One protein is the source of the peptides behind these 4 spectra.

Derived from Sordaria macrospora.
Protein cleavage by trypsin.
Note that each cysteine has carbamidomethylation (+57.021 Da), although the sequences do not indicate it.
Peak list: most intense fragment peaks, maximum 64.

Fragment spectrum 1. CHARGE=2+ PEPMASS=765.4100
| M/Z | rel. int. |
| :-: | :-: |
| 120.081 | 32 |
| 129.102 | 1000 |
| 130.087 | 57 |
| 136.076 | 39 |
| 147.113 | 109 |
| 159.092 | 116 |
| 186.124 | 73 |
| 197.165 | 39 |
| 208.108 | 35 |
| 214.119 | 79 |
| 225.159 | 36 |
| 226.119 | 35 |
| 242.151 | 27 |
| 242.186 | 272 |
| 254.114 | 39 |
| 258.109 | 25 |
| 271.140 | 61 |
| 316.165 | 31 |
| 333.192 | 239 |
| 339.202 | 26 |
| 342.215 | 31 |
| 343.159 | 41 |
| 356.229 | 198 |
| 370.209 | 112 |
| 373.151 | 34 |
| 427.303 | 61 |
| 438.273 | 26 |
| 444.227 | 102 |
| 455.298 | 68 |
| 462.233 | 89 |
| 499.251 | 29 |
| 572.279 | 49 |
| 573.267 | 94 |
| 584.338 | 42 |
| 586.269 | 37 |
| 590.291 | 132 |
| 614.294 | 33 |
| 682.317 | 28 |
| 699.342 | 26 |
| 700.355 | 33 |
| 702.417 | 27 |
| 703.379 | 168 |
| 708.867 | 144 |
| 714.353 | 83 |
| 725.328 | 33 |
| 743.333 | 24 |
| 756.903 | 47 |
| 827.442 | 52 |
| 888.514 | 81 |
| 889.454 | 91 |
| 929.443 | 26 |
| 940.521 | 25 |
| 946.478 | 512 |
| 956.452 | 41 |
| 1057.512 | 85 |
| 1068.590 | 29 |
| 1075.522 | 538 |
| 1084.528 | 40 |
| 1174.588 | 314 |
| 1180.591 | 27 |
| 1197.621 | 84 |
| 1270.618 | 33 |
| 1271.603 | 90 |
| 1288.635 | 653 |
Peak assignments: y1 147.113, y2 333.192, y3 462.233, y4 590.291, y5 703.379, y6 889.454, y7 946.478, y8 1075.522, y9 1174.588, y10 1288.635, y11^2+ 708.867, b2 242.186, b3 356.229, b4 455.298, b5 584.338, b7 827.442, b8 940.521, b9 1068.590, b10 1197.621, y1-H2O 129.102, y1-NH3 130.087, y2-NH3 316.165, y3-H2O 444.227, y4-H2O 572.279, y4-NH3 573.267, y7-NH3 929.443, y8-H2O 1057.512, y10-H2O 1270.618, y10-NH3 1271.603, y11-NH3^2+ 700.355, b2-NH3 225.159, b3-NH3 339.202, b4-NH3 438.273, b10-NH3 1180.591, a4 427.303, precursor-NH3^2+ 756.903, int. NV-CO 186.124, int. NV 214.119, int. LQ 242.151, int. QE 258.109, int. KNV 342.215, int. NVE 343.159, int. EGW 373.151, immonium W 159.092
Candidate sequences:
#1 LKNVEGWLQEWK: 99%

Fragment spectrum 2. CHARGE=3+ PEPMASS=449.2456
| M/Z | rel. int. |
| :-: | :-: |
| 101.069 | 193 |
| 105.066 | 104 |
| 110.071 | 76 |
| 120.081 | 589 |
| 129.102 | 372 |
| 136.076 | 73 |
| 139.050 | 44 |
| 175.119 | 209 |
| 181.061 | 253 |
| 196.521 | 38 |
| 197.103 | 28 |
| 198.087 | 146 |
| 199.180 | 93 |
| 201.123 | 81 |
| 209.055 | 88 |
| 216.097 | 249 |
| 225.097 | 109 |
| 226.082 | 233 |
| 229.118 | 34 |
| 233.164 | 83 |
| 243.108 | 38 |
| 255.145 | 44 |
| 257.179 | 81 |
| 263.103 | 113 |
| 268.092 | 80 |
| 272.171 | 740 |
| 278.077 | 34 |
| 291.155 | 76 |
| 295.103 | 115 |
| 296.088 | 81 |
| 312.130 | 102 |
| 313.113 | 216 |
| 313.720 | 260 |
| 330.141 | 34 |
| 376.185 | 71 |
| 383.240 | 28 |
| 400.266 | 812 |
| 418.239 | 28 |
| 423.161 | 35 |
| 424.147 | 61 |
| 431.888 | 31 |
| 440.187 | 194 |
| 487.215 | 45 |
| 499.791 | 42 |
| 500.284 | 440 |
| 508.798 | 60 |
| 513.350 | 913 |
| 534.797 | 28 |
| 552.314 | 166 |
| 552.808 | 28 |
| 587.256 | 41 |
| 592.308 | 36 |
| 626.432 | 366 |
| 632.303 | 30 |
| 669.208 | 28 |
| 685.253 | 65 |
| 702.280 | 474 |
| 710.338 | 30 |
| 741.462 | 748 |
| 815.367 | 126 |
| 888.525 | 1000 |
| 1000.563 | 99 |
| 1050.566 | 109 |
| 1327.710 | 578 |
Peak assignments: y1 175.119, y2 272.171, y3 400.266, y4 513.350, y4^2+ 257.179, y5 626.432, y5^2+ 313.720, y6 741.462, y7 888.525, y8^2+ 508.798, y9^2+ 552.314, b2 243.108, b3 330.141, y2-NH3 255.145, y3-NH3 383.240, y8-H2O^2+ 499.791, y8-NH3^2+ 500.284, b2-H2O 225.097, b2-NH3 226.082, b3-H2O 312.130, b3-NH3 313.113, b4-H2O 440.187, b5-H2O 587.256, b6-H2O 702.280, b7-H2O 815.367, a1 101.069, int. SQ-H2O 198.087, int. DL-CO 201.123, int. SQ 216.097, int. DL 229.118, int. FD 263.103, int. FDL 376.185, immonium F 120.081
Candidate sequences:
#1 QNSQFDLLKPR: 99%

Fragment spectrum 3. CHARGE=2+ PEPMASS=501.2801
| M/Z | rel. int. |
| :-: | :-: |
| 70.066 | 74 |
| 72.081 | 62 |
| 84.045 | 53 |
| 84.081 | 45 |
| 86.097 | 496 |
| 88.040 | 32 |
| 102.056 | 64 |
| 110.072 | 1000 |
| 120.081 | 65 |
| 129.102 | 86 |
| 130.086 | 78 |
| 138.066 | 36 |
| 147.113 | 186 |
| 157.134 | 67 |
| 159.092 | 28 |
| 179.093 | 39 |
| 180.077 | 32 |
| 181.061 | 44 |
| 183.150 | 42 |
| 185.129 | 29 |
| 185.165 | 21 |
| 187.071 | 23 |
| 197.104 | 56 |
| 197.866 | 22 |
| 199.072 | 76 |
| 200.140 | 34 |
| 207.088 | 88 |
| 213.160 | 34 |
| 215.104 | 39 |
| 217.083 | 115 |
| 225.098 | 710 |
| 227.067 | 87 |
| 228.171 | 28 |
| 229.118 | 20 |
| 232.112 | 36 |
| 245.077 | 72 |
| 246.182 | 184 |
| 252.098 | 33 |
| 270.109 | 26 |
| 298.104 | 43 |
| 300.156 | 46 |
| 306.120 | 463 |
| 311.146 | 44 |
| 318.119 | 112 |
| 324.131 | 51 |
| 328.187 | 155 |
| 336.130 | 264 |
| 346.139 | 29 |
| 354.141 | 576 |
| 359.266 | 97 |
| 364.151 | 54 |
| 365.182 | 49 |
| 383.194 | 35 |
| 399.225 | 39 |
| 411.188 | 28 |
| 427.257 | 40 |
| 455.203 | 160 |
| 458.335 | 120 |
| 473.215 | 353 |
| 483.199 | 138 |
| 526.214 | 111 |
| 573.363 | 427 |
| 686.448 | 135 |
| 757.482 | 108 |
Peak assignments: y1 147.113, y2 246.182, y3 359.266, y4 458.335, y5 573.363, y6 686.448, y7 757.482, b2 245.077, y1-H2O 129.102, y1-NH3 130.086, y2-H2O 228.171, b2-H2O 227.067, b3-H2O 298.104, b4-H2O 411.188, b5-H2O 526.214, a1 102.056, a2 217.083, int. DAL 300.156, int. LDV 328.187, int. ALDV 399.225, int. DVIV 427.257, immonium V 72.081, immonium E-H2O 84.045, immonium K-NH3 84.081, immonium L/I 86.097, immonium D 88.040
Candidate sequences:
#1 EDALDVIVK: 99%

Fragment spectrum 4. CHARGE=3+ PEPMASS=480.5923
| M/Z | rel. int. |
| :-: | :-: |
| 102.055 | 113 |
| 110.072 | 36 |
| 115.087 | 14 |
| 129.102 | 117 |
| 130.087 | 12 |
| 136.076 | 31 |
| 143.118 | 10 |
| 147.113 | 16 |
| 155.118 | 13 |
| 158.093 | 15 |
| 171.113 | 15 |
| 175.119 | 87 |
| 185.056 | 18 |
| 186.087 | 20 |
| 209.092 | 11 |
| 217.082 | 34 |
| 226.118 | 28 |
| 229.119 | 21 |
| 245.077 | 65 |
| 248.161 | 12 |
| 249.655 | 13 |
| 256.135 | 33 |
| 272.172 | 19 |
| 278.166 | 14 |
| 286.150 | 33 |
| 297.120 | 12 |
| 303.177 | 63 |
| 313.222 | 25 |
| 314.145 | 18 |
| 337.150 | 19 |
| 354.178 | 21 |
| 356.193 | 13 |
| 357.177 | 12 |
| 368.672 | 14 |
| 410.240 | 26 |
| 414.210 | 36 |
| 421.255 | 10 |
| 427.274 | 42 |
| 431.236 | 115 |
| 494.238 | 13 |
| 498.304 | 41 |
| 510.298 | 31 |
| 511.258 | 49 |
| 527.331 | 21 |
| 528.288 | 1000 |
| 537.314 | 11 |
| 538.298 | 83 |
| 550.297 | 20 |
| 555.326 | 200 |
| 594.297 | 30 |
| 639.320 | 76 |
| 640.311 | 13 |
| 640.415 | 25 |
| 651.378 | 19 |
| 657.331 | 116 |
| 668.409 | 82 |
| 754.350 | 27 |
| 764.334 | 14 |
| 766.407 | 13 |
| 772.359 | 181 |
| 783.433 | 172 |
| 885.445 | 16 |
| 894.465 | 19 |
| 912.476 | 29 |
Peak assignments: y1 175.119, y2 303.177, y3 431.236, y4 528.288, y5 657.331, y6 772.359, y7 885.445, b3 313.222, b5 498.304, b5^2+ 249.655, b6 555.326, b6^2+ 278.166, b7 668.409, b8 783.433, b9 912.476, y1-NH3 158.093, y2-NH3 286.150, y3-NH3 414.210, y4-NH3 511.258, y4-NH3^2+ 256.135, y5-H2O 639.320, y5-NH3 640.311, y6-H2O 754.350, b4-NH3 410.240, b6-H2O 537.314, b6-NH3 538.298, b7-NH3 651.378, b8-NH3 766.407, b9-H2O 894.465, a6 527.331, a7 640.415, int. GL-CO 143.118, int. GL 171.113, int. AN 186.087, int. DE-CO 217.082, int. PQ 226.118, int. LD 229.119, int. DE 245.077, int. ANAG 314.145, int. PQQ 354.178, int. NAGL 356.193, int. AGLD 357.177, immonium E 102.055
Candidate sequences:
#1 KLANAGLDEPQQR: 99%

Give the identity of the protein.
Eukaryotic translation initiation factor 3 subunit M (SMACR_00633, A0A8S8ZYU7).

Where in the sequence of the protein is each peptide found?
EDALDVIVK (40-48), QNSQFDLLKPR (135-145), LKNVEGWLQEWK (146-157), KLANAGLDEPQQR (400-412).

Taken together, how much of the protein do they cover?
10% of the sequence (45 out of 434 residues).